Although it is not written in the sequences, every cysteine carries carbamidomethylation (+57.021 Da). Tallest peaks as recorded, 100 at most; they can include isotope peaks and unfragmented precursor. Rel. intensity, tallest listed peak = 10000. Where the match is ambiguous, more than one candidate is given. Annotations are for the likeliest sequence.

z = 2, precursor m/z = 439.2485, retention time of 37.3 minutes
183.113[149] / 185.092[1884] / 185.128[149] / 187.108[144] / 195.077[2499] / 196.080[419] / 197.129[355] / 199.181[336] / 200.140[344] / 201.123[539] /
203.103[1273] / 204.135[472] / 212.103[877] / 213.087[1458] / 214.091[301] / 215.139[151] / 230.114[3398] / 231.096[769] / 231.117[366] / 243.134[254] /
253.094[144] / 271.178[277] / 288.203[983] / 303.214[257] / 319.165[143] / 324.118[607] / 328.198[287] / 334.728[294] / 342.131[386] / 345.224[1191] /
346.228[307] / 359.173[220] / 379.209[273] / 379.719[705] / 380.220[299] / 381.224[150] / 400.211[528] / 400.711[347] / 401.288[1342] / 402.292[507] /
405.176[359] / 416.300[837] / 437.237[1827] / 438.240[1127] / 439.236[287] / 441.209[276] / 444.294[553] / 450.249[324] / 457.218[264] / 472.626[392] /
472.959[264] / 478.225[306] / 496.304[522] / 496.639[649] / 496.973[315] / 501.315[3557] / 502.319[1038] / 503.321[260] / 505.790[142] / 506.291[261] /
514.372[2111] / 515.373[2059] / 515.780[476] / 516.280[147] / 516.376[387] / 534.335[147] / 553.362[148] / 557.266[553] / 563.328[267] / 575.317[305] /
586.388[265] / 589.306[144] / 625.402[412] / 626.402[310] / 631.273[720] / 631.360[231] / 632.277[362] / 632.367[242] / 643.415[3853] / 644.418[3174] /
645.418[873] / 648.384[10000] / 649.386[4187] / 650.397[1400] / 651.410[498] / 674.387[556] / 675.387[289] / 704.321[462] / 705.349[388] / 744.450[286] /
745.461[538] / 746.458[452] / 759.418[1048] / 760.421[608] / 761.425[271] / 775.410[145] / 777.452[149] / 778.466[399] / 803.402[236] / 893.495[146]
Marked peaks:
y2 +LR	288.203
y3 +G	345.224
y4 +V	444.294
y5 +G	501.315
y6 +F	648.384
b2 +TQ	230.114
y2-NH3	271.178
y3-NH3	328.198
y6-NH3	631.360
y7-NH3	759.418
b2-H2O	212.103
b2-NH3	213.087
b3-H2O	359.173
b2-NH3 M+1	214.091
b2 M+1	231.117
y3 M+1	346.228
y5 M+1	502.319
y5 M+2	503.321
y6 M+1	649.386
y7-NH3 M+1	760.421
y7-NH3 M+2	761.425
Best match: TQFGVGLR
Est. probability: 0.99
Modifications: none
Chemical formula: C39H64N12O11
Calculated mass: 876.4818 Da
Error: +0.8 ppm
Intensity explained: 40%
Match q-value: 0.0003
From protein: Dyslexia-associated protein KIAA0319-like protein (KIAA0319L, Q8IZA0)
Residues: 59-66
Residues the ladder does not order: T1-Q2, L7-R8

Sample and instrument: Organism of origin: Homo sapiens. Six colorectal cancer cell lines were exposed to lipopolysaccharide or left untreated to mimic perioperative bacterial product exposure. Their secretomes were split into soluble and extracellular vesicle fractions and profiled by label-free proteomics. The sample: health: colorectal cancer. Digest: trypsin. Note that the data were acquired on Q Exactive with HCD fragmentation.